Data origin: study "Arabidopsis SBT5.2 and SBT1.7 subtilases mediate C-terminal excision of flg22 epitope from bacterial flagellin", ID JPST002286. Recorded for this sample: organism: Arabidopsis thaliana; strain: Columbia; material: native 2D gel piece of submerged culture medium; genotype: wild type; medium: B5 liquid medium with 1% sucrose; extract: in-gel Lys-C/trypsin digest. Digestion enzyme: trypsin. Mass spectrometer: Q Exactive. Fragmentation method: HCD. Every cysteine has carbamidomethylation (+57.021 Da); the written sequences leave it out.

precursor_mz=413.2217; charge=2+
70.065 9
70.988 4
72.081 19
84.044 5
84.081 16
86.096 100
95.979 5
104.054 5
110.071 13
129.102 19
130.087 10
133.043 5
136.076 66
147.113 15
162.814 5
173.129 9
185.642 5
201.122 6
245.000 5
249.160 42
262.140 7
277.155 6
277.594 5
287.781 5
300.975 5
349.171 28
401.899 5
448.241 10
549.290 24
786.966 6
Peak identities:
147.113  y1
262.140  y2
349.171  y3
448.241  y4
549.290  y5
277.155  b2
129.102  y1-H2O
130.087  y1-NH3
249.160  a2
173.129  int(TV-CO)
201.122  int(TV)
72.081  immonium V
84.081  immonium K-NH3
86.096  immonium L/I
136.076  immonium Y
Match: LYTVSDK
ID confidence: 99%
Modifications: none
Elemental formula: C37H60N8O13
Mass error: +1.0 ppm
Matched intensity: 81%
Bond coverage: 5 of 6
Observed mass: 824.429 Da
Stretches of unproven order: L1-Y2